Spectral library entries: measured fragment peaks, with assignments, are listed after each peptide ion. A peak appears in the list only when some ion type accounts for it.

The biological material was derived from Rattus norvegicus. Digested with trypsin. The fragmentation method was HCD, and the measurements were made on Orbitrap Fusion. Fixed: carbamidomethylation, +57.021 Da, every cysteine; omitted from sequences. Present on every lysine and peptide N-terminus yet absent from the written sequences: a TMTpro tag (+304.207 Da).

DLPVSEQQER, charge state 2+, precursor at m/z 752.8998
158.092 7 y1-NH3
175.119 39 y1
217.082 5 internal SE
240.098 7 internal EQ-H2O
257.124 5 internal QQ
258.108 4 internal EQ
284.160 3 internal PVS
287.135 4 y2-NH3
304.162 6 y2
305.214 5 intact tag
345.140 5 internal SEQ
413.203 4 internal PVSE
415.193 4 y3-NH3
420.241 77 b1
432.220 6 y3
505.331 9 a2
533.326 38 b2
541.262 6 internal PVSEQ
543.252 4 y4-NH3
560.279 30 y4
630.378 6 b3
669.320 4 internal PVSEQQ
689.321 5 y5
701.452 6 a4
729.447 17 b4
743.894 4 p-H2O^2+
776.353 9 y6
798.468 3 b5-H2O
816.478 7 b5
875.422 4 y7
945.521 9 b6
955.448 6 y8-NH3
972.474 41 y8
1067.549 5 y9-H2O
1068.534 5 y9-NH3
1073.580 4 b7
1085.558 100 y9
Reliability: almost certain, 99%

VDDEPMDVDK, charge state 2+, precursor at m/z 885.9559
305.214 51 intact tag
344.127 19 internal PMD
376.288 28 a1
404.283 47 b1
451.320 98 y1
491.315 100 a2
519.309 37 b2
558.222 8 internal PMDVD
566.347 32 y2
634.336 87 b3
665.415 44 y3
735.385 24 a4
763.379 68 b4
780.440 14 y4
860.431 6 b5
991.474 7 b6
1008.534 51 y6
1106.498 31 b7
1119.565 8 y7-H2O
1137.578 16 y7
1205.565 9 b8
1252.605 9 y8
1320.592 15 b9
1367.627 4 y9
1368.630 6 y9 isotope
Reliability: almost certain, 99%

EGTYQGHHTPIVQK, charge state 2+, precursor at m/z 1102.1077
239.114 6 internal HT
305.215 24 intact tag
310.212 6 internal PIV
332.145 5 internal GHH
406.262 7 a1
434.257 31 b1
438.272 5 internal PIVQ
451.320 60 y1
491.279 7 b2
539.268 7 b7^2+
562.352 13 y2-NH3
564.332 6 a3
579.379 52 y2
592.326 27 b3
658.322 8 b9^2+
658.822 13 b9^2+ isotope
678.447 45 y3
727.394 10 a4
755.389 19 b4
791.531 5 y4
855.453 7 a5
883.448 22 b5
888.584 100 y5
940.469 23 b6
941.472 24 b6 isotope
989.631 26 y6
1049.534 26 a7
1077.528 45 b7
1093.604 23 p-NH3^2+
1108.681 6 y7-H2O
1126.690 17 y7
1127.693 21 y7 isotope
1186.593 16 a8
1187.595 20 a8 isotope
1214.586 25 b8
1215.588 32 b8 isotope
1287.638 6 a9
1288.643 8 a9 isotope
1297.624 5 b9-H2O
1315.632 11 b9
1320.771 6 y9
1321.772 7 y9 isotope
Reliability: almost certain, 99%